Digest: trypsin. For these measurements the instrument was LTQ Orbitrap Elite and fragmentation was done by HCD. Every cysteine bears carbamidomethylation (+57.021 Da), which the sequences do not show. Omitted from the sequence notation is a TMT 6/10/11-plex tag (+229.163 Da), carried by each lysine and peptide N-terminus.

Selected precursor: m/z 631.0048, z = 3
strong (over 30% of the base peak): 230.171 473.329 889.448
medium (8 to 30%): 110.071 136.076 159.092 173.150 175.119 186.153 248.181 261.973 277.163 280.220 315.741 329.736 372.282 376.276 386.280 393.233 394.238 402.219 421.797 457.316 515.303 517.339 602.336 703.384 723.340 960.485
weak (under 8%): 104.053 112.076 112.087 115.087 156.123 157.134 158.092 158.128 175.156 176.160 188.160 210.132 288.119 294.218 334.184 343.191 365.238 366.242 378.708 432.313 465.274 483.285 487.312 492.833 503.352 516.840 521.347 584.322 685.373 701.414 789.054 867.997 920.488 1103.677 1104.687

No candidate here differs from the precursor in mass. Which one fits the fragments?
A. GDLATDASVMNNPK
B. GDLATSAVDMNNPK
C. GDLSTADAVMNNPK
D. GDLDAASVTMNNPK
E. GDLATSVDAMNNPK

Best fit: C

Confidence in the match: almost certain, 99%
Ions assigned:
tag ion: 230.17
y2: 473.33
b7: 889.45
b8: 960.49
y1: 376.28
b4: 602.34
b2: 402.22
b5: 703.38
b3: 515.30
immonium M: 104.05
y4: 701.41
b5-H2O: 685.37
b4-H2O: 584.32
a3: 487.31
int. TAD: 288.12